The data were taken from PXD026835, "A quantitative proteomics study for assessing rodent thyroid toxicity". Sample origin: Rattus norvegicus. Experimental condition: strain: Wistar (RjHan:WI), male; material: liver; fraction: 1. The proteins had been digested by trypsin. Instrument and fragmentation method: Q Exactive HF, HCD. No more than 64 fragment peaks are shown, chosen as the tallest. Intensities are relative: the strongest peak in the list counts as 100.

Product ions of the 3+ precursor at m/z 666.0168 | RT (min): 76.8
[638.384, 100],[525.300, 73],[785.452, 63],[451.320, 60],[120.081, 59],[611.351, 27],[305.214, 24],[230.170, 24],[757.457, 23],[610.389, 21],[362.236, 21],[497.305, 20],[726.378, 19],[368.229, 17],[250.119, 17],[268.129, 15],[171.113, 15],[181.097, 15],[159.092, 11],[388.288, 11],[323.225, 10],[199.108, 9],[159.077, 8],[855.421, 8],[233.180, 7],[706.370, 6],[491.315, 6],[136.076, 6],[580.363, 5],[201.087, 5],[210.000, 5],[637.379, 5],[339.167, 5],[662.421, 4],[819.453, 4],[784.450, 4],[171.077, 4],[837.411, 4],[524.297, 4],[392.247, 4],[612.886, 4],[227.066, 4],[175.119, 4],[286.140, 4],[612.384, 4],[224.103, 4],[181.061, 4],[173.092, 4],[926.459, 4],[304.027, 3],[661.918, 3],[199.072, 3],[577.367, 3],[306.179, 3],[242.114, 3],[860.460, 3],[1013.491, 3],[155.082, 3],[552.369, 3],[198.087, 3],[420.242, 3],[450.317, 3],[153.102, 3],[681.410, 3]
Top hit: (+304.21)-GYLFPTSAEDC(+57.02)K(+304.21) [firm]
Chemical formula: C77[13C]14H140N16[15N]4O27S; Theoretical neutral mass: 1995.0269 Da; Precursor error: +0.9 ppm; Intensity explained: 74%; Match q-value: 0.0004; Protein match: 7-dehydrocholesterol reductase (Dhcr7, Q9Z2Z8); Residues: 195-206; Measured neutral mass: 1995.029 Da; Stretches of unproven order: P5-T6
Annotation: 638.38 [b3], 525.30 [b2], 785.45 [b4], 451.32 [y1], 120.08 [imm(F)], 611.35 [y2], 305.21 [whole tag], 757.46 [a4], 610.39 [a3], 362.24 [b1], 497.31 [a2], 726.38 [y3], 268.13 [PTS-18 internal], 171.11 [PT-28 internal], 181.10 [PT-18 internal], 199.11 [PT internal], 159.08 [SA internal], 855.42 [y4], 136.08 [imm(Y)], 201.09 [AE internal], 837.41 [y4-18], 286.14 [PTS internal], 173.09 [AE-28 internal], 926.46 [y5], 306.18 [y2^2+], 1013.49 [y6]